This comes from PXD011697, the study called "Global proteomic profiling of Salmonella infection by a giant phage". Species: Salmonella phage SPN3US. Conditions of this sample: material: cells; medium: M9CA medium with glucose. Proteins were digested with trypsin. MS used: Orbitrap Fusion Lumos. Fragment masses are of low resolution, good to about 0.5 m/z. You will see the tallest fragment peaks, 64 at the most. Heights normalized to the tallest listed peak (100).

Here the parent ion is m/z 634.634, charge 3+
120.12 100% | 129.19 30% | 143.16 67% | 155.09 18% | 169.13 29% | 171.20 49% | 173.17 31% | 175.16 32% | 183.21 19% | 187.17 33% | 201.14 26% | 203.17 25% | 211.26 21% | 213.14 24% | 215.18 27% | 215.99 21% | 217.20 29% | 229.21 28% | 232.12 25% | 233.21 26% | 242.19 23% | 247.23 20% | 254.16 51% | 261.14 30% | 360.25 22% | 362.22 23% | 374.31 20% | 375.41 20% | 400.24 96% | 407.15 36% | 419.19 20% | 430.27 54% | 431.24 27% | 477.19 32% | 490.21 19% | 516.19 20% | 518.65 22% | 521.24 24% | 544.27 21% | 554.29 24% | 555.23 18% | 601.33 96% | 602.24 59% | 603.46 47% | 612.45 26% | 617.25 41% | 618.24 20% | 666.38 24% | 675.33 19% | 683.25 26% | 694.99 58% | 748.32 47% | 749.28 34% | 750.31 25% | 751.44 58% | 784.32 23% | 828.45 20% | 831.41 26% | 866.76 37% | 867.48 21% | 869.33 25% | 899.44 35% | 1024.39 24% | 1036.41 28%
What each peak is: 120.12 is imm F; 175.16 is y1; 261.14 is b2-H2O; 407.15 is b3; 430.27 is y4; 544.27 is y5; 554.29 is b4; 601.33 is y6; 675.33 is y13^2; 748.32 is y7 or y14^2; 831.41 is y8-H2O
Proposed sequence: MM[+15.9949]QFLTLDGTFGNPASR
Confidence: 50%
Not ruled out: M[+15.9949]MQFLTLDGTFGNPASR [45%]
Localization is not certain.
Measured neutral mass: 1900.880 Da